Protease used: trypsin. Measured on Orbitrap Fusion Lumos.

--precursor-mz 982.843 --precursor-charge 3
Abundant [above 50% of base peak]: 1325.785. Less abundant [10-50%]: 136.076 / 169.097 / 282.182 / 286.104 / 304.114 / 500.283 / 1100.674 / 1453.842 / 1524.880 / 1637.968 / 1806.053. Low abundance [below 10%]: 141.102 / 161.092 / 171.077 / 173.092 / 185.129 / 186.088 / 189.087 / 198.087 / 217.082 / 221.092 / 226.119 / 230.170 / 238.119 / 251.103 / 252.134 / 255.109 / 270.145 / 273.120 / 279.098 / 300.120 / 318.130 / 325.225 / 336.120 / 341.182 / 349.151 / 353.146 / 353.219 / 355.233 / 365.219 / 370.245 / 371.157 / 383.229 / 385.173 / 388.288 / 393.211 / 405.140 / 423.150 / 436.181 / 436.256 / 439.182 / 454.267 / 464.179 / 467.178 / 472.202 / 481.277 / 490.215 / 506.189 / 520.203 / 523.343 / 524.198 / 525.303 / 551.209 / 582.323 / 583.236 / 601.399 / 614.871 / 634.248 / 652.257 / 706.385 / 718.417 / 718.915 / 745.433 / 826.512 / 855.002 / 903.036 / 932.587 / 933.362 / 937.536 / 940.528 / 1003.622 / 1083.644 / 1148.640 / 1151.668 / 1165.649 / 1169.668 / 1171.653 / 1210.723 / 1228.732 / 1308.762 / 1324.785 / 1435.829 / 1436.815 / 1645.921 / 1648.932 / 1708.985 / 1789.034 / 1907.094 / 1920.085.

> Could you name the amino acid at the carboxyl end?
R, that is, arginine.

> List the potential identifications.
TSDYGQSETATPALAQPQPAK(+304.21)PVER
Reliability: almost certain, 99%

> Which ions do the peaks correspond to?
136.076 -> imm. Y | 141.102 -> PA-CO internal | 161.092 -> a(2) | 169.097 -> PA internal | 171.077 -> b(2)-H2O | 173.092 -> TA internal | 185.129 -> AL internal | 186.088 -> GQ internal | 189.087 -> b(2) | 217.082 -> SE internal | 221.092 -> YG internal | 226.119 -> QP internal | 251.103 -> DY-CO internal | 252.134 -> ATP-H2O internal | 255.109 -> GQS-H2O internal | 270.145 -> ATP internal | 273.120 -> GQS internal | 279.098 -> DY internal | 282.182 -> PAL internal | 286.104 -> b(3)-H2O | 300.120 -> SET-H2O internal | 304.114 -> b(3) | 318.130 -> SET internal | 336.120 -> DYG internal | 341.182 -> ATPA internal | 349.151 -> YGQ internal | 353.219 -> PALA internal | 383.229 -> TPAL internal | 423.150 -> SDYG internal | 436.181 -> YGQS internal | 439.182 -> a(4) | 464.179 -> DYGQ internal | 467.178 -> b(4) | 481.277 -> PALAQ internal | 500.283 -> y(4) | 506.189 -> b(5)-H2O | 524.198 -> b(5) | 601.399 -> PAK(+304.21) internal | 614.871 -> y(8)^2 | 634.248 -> b(6)-H2O | 652.257 -> b(6) | 718.417 -> y(10)-H2O^2 | 718.915 -> y(10)-NH3^2 | 826.512 -> PQPAK(+304.21) internal | 855.002 -> y(13)^2 | 932.587 -> y(5) | 1003.622 -> y(6) | 1083.644 -> y(7)-NH3 | 1100.674 -> y(7) | 1210.723 -> y(8)-H2O | 1228.732 -> y(8) | 1308.762 -> y(9)-NH3 | 1325.785 -> y(9) | 1435.829 -> y(10)-H2O | 1436.815 -> y(10)-NH3 | 1453.842 -> y(10) | 1524.880 -> y(11) | 1637.968 -> y(12) | 1789.034 -> y(14)-NH3 | 1806.053 -> y(14) | 1907.094 -> y(15)

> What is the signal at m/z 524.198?
mz=524.198; ion=b(5); description=the first 5 residues (TSDYG), charge 1+